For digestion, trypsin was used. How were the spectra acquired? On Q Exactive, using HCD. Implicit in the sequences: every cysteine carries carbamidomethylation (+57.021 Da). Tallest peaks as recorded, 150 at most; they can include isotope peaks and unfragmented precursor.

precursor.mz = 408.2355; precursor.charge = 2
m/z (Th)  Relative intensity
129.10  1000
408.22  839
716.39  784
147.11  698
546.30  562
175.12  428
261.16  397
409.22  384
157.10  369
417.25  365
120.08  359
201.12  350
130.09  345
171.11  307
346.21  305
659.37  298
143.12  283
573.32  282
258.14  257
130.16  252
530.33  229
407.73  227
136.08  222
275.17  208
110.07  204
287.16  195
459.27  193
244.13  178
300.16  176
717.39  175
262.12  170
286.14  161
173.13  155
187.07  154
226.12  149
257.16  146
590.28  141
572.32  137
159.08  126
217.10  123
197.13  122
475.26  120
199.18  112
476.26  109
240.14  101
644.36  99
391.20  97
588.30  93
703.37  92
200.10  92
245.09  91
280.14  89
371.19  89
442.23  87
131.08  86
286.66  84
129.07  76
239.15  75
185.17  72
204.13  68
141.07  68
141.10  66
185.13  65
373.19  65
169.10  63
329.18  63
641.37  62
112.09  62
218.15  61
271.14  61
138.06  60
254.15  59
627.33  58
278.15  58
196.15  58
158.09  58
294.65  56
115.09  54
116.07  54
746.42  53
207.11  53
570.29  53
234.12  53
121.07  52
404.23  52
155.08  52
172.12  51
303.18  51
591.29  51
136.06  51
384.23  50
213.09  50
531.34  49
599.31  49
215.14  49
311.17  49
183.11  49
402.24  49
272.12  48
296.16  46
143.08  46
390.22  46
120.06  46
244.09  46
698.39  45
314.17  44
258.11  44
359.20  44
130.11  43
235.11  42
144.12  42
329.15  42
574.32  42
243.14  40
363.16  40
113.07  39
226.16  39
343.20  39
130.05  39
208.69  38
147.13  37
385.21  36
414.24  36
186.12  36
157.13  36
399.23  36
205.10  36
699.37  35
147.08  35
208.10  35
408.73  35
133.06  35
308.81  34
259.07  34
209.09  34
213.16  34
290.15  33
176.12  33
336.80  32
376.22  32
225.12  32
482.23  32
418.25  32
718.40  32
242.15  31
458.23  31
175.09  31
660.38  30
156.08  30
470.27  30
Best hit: VGELAAQK (prob. 99%)
Chemical formula: C35H62N10O12
Mass error: +1.9 ppm
Intensity explained: 33%
Bonds covered: 7 of 7
Stretches of unproven order: none
Peak labels: 129.10 -> a2; 130.09 -> y1-NH3; 130.11 -> a2 isotope; 147.11 -> y1; 157.10 -> b2; 257.16 -> y2-H2O; 258.14 -> a3; 271.14 -> internal AAQ; 275.17 -> y2; 286.14 -> b3; 296.16 -> internal ELA-H2O; 300.16 -> internal GEL; 314.17 -> internal ELA; 329.18 -> y3-NH3; 346.21 -> y3; 371.19 -> internal GELA; 384.23 -> internal LAAQ; 399.23 -> precursor-H2O++; 417.25 -> y4; 530.33 -> y5; 659.37 -> y6; 660.38 -> y6 isotope; 716.39 -> y7; 717.39 -> y7 isotope; 718.40 -> y7 2nd isotope